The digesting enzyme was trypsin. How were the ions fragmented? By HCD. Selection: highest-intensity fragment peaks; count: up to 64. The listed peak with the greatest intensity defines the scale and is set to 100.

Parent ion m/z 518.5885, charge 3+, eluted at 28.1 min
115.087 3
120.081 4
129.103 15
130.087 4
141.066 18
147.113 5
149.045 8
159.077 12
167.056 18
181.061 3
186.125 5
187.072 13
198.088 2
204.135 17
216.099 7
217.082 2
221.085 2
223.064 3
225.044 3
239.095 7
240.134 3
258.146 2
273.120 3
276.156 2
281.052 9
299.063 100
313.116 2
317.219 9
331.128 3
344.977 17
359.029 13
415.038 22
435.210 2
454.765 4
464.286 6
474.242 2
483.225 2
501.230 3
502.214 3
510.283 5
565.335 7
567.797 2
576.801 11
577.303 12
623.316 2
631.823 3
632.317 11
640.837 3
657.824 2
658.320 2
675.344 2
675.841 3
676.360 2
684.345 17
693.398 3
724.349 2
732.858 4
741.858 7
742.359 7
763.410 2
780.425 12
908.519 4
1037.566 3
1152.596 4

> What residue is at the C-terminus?
K, that is, lysine.

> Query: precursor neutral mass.
1552.744 Da, found by subtracting 1.00728 from the m/z and multiplying the difference by 3.

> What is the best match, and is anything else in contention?
ADSQDEKSQTFLGK
Match confidence: secure, 99%
Next best: n/a

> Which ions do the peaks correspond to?
imm F (120.081), y1-H2O (129.103), y1-NH3 (130.087), y1 (147.113), a2 (159.077), y2-H2O (186.125), b2 (187.072), y2 (204.135), DSQ-H2O internal (313.116), y3 (317.219), DSQ internal (331.128), y8 2+ (454.765), y4 (464.286), QDEK internal (501.230), y9-H2O 2+ (510.283), y5 (565.335), y10-H2O 2+ (567.797), y10 2+ (576.801), y10 2+ 13C (577.303), y11-H2O 2+ (631.823), y11-NH3 2+ (632.317), y11 2+ (640.837), y12-H2O 2+ (675.344), y12 2+ (684.345), y6 (693.398), y13-H2O 2+ (732.858), y13 2+ (741.858), y13 2+ 13C (742.359), y7-NH3 (763.410), y7 (780.425), y8 (908.519), y9 (1037.566), y10 (1152.596)

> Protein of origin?
Rho guanine nucleotide exchange factor 35 (ARHGEF35, A5YM69), residues 338 to 351; number of other genes with the same peptide: 1.

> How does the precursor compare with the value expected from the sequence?
The calculated m/z is 518.5862, so the error is +4.3 ppm.

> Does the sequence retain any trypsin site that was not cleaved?
1 in total, after K7.

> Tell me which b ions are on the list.
b2.